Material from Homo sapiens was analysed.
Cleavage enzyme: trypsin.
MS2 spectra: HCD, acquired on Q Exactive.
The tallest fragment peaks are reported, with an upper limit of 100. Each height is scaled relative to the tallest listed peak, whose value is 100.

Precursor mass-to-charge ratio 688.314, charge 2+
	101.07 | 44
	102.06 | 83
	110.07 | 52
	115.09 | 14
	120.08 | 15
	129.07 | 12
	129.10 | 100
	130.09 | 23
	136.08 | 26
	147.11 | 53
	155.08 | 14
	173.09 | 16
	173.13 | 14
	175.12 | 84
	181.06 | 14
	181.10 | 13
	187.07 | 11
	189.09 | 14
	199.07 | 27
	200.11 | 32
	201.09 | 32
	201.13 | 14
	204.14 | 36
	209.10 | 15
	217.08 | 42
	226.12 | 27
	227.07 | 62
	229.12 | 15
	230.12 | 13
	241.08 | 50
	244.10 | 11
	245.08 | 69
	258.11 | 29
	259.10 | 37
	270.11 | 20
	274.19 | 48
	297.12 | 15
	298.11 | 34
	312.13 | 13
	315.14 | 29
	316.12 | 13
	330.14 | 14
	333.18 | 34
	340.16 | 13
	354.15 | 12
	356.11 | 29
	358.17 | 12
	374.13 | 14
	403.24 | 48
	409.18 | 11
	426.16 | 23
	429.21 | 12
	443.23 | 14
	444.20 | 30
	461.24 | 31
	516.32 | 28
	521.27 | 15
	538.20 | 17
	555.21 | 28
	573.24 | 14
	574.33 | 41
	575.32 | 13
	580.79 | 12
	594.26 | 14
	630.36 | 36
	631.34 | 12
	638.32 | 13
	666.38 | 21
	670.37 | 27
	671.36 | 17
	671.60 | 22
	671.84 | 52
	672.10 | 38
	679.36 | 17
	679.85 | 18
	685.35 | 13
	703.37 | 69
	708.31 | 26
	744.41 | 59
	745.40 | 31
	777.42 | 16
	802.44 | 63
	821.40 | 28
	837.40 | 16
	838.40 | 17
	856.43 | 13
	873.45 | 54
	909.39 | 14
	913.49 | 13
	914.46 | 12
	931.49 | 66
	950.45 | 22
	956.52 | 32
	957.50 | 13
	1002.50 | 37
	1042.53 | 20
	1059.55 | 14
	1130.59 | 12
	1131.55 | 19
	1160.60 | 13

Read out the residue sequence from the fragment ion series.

For the precursor at m/z 688.314 in charge state 2+, the neutral mass is 1374.613 Da.

Reading the y ions from the C-terminus, with water plus a proton (19.018) as the start:
y1 175.12: +156.10 = R
y2 274.19: +99.07 = V
y3 403.24: +129.05 = E
y4 516.32: +113.08 = L/I
y5 630.36: +114.04 = N
y6 744.41: +114.05 = N
y7 873.45: +129.04 = E
y8 1002.50: +129.05 = E
y9 1131.55: +129.05 = E
Remainder from the last y ion to MH+: 244.07 = a gap, perhaps D + E, or M(+15.99) + P

b series, read from the N-terminus, beginning at a proton (1.007):
b2 245.08: +244.07 = a gap, perhaps D + E, or M(+15.99) + P
b3 374.13: +129.05 = E

What the steps support is {244.07}EEENNLEVR; they leave the rest open. I and L are not distinguished.

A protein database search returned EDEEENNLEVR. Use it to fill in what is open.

244.07: ED, 244.070 by calculation
The whole peptide comes to 1374.590 Da, against 1374.613 measured.

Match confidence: confident
Labelled peaks: {"102.06": "a1", "175.12": "y1", "217.08": "a2", "227.07": "b2-H2O", "245.08": "b2", "274.19": "y2", "356.11": "b3-H2O", "374.13": "b3", "403.24": "y3", "516.32": "y4", "630.36": "y5", "744.41": "y6", "856.43": "y7-NH3", "873.45": "y7", "1002.50": "y8", "1131.55": "y9"}